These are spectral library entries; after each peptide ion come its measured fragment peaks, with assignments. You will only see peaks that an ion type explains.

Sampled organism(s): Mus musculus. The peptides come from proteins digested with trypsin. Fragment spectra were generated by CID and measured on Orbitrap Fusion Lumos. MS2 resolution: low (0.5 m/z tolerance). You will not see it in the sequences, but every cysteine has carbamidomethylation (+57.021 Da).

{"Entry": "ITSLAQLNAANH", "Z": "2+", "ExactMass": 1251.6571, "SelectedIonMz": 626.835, "msms": [[838.47, 100, "y8"], [526.28, 100, "y5"], [767.42, 84, "y7"], [639.36, 68, "y6"], [839.45, 52, "y8 M+1"], [520.06, 50, "y10 2+"], [1038.63, 49, "y10"], [768.40, 40, "y7 M+1"], [412.28, 32, "y4"], [727.45, 31, "b7"], [1039.59, 30, "y10 M+1"], [750.40, 28, "y7-NH3"], [527.27, 27, "y5 M+1"], [614.39, 25, "b6"], [486.39, 23, "b5"], [284.16, 23, "b3-H2O"], [596.39, 22, "b6-H2O"], [640.37, 21, "y6 M+1"], [468.35, 21, "b5-H2O"], [341.20, 21, "y3"], [397.29, 19, "b4-H2O"], [570.32, 18, "y11 2+"], [728.45, 18, "b7 M+1"], [951.55, 17, "y9"], [709.41, 14, "b7-H2O"], [751.39, 14, "y7-NH3 M+1"], [615.55, 12, "b6 M+1"], [912.56, 11, "b9"], [841.47, 11, "b8"], [270.16, 11, "y2"], [952.57, 11, "y9 M+1"], [458.37, 10, "a5"], [387.28, 10, "a4"], [215.19, 9, "b2"], [821.46, 8, "y8-NH3"], [419.90, 8, "y8 2+"], [561.51, 8, "y11-H2O 2+"], [842.50, 7, "b8 M+1"], [913.53, 7, "b9 M+1"], [415.26, 7, "b4"], [983.59, 7, "b10"]]}
How sure: 99%